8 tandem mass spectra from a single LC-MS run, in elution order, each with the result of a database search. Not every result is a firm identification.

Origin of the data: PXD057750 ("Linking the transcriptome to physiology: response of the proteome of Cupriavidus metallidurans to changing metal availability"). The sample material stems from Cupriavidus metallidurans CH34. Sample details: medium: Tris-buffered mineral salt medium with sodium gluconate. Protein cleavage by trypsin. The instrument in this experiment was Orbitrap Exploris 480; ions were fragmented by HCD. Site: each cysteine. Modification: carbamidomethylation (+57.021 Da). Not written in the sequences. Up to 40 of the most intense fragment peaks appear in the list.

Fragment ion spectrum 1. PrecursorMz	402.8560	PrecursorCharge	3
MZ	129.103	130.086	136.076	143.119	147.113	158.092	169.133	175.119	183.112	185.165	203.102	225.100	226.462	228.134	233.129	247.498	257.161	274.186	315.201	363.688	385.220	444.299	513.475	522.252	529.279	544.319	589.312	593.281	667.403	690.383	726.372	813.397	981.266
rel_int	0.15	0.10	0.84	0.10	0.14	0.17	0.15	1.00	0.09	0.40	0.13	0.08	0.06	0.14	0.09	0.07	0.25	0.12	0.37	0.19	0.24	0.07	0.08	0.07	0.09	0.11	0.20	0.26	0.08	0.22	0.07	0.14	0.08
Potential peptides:
* YTESHEWVR, high, 99%
Intensity explained: 49%
Identified fragments: 175.12 [y1], 274.19 [y2], 589.31 [y4], 726.37 [y5], 363.69 [y5 2+], 813.40 [y6], 522.25 [y8 2+], 158.09 [y1-NH3], 257.16 [y2-NH3], 225.10 [int(SH)], 136.08 [imm Y]

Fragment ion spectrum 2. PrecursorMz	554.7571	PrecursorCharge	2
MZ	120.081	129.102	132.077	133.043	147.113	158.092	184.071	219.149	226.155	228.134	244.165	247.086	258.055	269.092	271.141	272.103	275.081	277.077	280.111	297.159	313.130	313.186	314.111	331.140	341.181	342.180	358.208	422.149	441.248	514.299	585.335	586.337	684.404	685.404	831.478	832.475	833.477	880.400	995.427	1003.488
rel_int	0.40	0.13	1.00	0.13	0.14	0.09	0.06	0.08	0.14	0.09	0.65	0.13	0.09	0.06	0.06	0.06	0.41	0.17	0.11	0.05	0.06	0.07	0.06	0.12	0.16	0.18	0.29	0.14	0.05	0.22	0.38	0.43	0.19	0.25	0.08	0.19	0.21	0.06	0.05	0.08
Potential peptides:
* LDAMENPYR, fairly high, 90%
Intensity explained: 3%
Identified fragments: 880.40 [y7], 995.43 [y8], 158.09 [y1-NH3]
Probably co-isolated: NCFVAGVNPK (2+), giving 147.11 [y1], 244.17 [y2], 275.08 [b2], 358.21 [y3], 422.15 [b3], 514.30 [y5], 585.34 [y6], 684.40 [y7], 831.48 [y8]

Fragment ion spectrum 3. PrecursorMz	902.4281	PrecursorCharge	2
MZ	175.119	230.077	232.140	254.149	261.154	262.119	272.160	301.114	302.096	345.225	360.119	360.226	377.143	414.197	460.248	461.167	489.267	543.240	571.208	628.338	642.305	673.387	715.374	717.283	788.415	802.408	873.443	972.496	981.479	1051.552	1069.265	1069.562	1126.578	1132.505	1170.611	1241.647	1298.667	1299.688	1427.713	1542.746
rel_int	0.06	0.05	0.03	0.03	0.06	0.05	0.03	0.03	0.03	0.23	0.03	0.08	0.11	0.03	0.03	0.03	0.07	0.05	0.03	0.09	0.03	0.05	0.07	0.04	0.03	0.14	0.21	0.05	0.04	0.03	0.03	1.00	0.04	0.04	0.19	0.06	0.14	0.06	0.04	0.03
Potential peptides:
* FNDEGATPVASSPADLGR, high, 99%
Intensity explained: 77%
Identified fragments: 175.12 [y1], 232.14 [y2], 345.23 [y3], 460.25 [y4], 628.34 [y6], 715.37 [y7], 802.41 [y8], 873.44 [y9], 1069.56 [y11], 1170.61 [y12], 1241.65 [y13], 1298.67 [y14], 1427.71 [y15], 1542.75 [y16], 262.12 [b2], 377.14 [b3], 1051.55 [y11-H2O], 360.12 [b3-NH3], 717.28 [b7-H2O], 230.08 [int(ND)], 302.10 [int(DEG)]

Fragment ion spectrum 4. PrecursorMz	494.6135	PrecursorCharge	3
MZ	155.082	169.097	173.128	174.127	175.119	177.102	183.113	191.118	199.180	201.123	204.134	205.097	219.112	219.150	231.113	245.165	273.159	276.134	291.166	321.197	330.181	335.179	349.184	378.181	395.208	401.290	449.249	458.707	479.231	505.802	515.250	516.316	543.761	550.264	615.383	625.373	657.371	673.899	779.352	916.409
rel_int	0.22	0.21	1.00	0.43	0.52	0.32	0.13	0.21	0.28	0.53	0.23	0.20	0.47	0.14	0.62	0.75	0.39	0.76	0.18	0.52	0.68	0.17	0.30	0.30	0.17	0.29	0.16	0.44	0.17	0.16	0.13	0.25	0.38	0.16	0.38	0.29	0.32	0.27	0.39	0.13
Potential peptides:
* APARPM(+15.99)QVVDLLR, fairly high, 90%
Intensity explained: 17%
Identified fragments: 175.12 [y1], 401.29 [y3], 516.32 [y4], 615.38 [y5], 657.37 [y11 2+], 169.10 [b2], 625.37 [y11-CH4SO 2+]
Probably co-isolated: RCDYALHLGLTEAGMGSK (4+), giving 291.17 [y3], 479.23 [y5], 550.26 [y6], 779.35 [b6], 916.41 [b7]

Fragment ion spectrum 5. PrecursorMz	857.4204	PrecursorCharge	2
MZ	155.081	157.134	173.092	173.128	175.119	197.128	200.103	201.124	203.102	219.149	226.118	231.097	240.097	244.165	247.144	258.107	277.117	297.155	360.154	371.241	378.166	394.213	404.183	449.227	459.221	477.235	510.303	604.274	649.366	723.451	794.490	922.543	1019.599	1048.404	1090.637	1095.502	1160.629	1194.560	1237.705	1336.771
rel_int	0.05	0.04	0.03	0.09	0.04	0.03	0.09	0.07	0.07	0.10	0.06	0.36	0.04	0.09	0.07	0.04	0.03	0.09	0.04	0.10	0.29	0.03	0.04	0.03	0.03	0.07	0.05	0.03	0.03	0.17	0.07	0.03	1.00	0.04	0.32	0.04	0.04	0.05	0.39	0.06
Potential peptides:
* ASTFIVSIDDDEFVR, low, 60%
Identified fragments: 175.12 [y1], 1095.50 [y9], 1194.56 [y10]

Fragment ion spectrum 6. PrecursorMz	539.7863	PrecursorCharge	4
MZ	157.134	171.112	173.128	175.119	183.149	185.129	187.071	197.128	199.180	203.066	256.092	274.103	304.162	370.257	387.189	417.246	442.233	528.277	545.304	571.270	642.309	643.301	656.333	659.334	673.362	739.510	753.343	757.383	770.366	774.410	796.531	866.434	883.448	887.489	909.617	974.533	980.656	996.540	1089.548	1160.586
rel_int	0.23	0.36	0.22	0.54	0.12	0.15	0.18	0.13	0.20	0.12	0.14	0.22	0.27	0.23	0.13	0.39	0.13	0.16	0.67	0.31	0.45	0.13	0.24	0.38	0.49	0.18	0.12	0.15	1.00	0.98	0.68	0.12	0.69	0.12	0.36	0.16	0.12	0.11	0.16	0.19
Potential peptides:
* KPETDAQLIADSITQQLER, high, 99%
Intensity explained: 73%
Identified fragments: 175.12 [y1], 304.16 [y2], 417.25 [y3], 545.30 [y4], 673.36 [y5], 774.41 [y6], 887.49 [y7], 974.53 [y8], 1089.55 [y9], 1160.59 [y10], 571.27 [b5], 642.31 [b6], 770.37 [b7], 883.45 [b8], 442.23 [b8 2+], 996.54 [b9], 528.28 [y4-NH3], 656.33 [y5-NH3], 757.38 [y6-NH3], 753.34 [b7-NH3], 866.43 [b8-NH3], 157.13 [int(IA-CO)], 185.13 [int(IA)], 187.07 [int(DA)], 203.07 [int(DS)], 256.09 [int(ADS-H2O)], 274.10 [int(ADS)], 387.19 [int(IADS)]

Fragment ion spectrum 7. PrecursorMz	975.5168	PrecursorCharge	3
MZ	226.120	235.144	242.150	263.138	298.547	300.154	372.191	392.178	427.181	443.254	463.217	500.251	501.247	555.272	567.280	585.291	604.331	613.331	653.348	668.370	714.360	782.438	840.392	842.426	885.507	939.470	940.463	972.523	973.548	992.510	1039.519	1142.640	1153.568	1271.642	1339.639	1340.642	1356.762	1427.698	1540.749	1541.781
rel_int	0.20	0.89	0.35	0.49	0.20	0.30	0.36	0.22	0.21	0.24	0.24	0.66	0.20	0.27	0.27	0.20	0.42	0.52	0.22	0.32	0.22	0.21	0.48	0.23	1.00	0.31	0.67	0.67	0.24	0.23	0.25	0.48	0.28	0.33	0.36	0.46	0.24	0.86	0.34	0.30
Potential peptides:
* (-17.03)-QFLQLMEKPDVDLIEGLSPAISIEQK, fairly high, 90%
Intensity explained: 44%
Identified fragments: 604.33 [y5], 885.51 [y8], 443.25 [y8 2+], 972.52 [y9], 1142.64 [y11], 372.19 [b3], 500.25 [b4], 613.33 [b5], 1427.70 [b12], 714.36 [b12 2+], 1540.75 [b13], 300.15 [int(IEG)], 427.18 [int(PDVD)], 653.35 [int(PDVDLI)]

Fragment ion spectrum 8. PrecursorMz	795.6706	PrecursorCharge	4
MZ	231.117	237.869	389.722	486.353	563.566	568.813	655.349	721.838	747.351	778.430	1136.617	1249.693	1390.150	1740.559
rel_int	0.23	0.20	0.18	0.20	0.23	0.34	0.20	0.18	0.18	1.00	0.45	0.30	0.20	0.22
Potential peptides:
* GASAMSTDLLGGQIDLAVMVLSSALPHIQAGR, low, 60%
Identified fragments: 778.43 [y7], 389.72 [y7 2+], 1136.62 [y11], 568.81 [y11 2+], 1249.69 [y12], 231.12 [int(VM)]